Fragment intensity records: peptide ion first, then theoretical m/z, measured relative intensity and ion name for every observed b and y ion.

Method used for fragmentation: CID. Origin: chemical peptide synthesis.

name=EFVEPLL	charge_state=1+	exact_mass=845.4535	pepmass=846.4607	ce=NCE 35
# mz	rel_int (%)	label
715.366	70.0	b6
602.282	8.0	b5
570.350	8.0	y5
505.229	31.0	b4
471.281	14.0	y4
376.187	6.0	b3
342.239	100.0	y3
277.118	7.0	b2
245.186	3.0	y2

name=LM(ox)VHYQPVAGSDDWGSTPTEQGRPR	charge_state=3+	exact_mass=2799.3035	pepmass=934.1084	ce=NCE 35
# mz	rel_int (%)	label
1486.703	3.3	y13
1429.642	13.3	b13
1371.676	5.0	y12
1314.615	6.7	b12
1270.599	20.0	y23^2
1265.077	1.7	b23^2
1221.065	25.0	y22^2
1152.536	76.7	y21^2
1128.576	3.3	y10
1071.004	13.3	y20^2
1055.534	3.3	b9
1006.975	100.0	y19^2
984.497	3.3	b8
958.448	5.0	y18^2
908.914	3.3	y17^2
885.429	3.3	b7
880.391	3.3	b16^2
873.396	8.3	y16^2
844.885	1.7	y15^2
808.364	1.7	b14^2
801.369	1.7	y14^2
788.376	18.3	b6
743.855	26.7	y13^2
686.342	75.0	y12^2
660.317	10.0	b5
613.353	5.0	y5
593.302	1.7	y11^2
528.271	3.3	b9^2
497.254	6.7	b4
470.752	5.0	y8^2
307.180	3.3	y5^2

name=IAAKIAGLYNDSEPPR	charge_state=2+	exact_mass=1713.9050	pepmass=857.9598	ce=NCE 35
# mz	rel_int (%)	label
1530.791	1.0	y14
1459.754	2.0	y13
1346.695	33.0	b13
1218.575	31.0	y11
1217.652	1.0	b12
1147.538	2.0	y10
1130.620	1.0	b11
1090.516	2.0	y9
977.432	3.0	y8
814.369	5.0	y7
801.418	10.0	y15^2
770.904	3.0	b15^2
765.899	23.0	y14^2
730.381	13.0	y13^2
722.378	2.0	b14^2
700.326	2.0	y6
673.851	15.0	b13^2
666.333	1.0	y12^2
609.791	8.0	y11^2
609.330	2.0	b12^2
585.299	2.0	y5
574.273	1.0	y10^2
568.382	1.0	b6
565.814	2.0	b11^2
508.300	2.0	b10^2
498.267	12.0	y4
497.345	100.0	b5
384.261	6.0	b4
369.747	2.0	b8^2
369.224	16.0	y3
272.172	1.0	y2
256.166	5.0	b3

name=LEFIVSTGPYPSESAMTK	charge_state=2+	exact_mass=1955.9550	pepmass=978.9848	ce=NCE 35
# mz	rel_int (%)	label
1810.857	3.0	b17
1709.809	4.0	b16
1578.769	3.0	b15
1567.767	2.0	y15
1507.731	1.0	b14
1454.683	24.0	y14
1420.699	4.0	b13
1355.615	71.0	y13
1291.657	1.0	b12
1268.583	32.0	y12
1167.535	100.0	y11
1110.514	85.0	y10
1107.572	10.0	b10
1013.461	2.0	y9
857.921	12.0	y16^2
850.398	39.0	y8
847.456	14.0	b8
790.435	9.0	b7
784.387	3.0	y15^2
753.345	1.0	y7
727.845	2.0	y14^2
689.387	5.0	b6
678.311	1.0	y13^2
666.313	2.0	y6
602.355	17.0	b5
584.271	2.0	y11^2
537.270	6.0	y5
503.286	8.0	b4
450.238	2.0	y4
390.202	9.0	b3
379.201	2.0	y3

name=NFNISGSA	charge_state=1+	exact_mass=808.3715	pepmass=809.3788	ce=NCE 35
# mz	rel_int (%)	label
720.331	95.0	b7
695.336	5.0	y7
633.299	27.0	b6
576.278	39.0	b5
548.267	32.0	y6
489.246	100.0	b4
434.225	15.0	y5
376.162	38.0	b3
321.140	3.0	y4
262.119	26.0	b2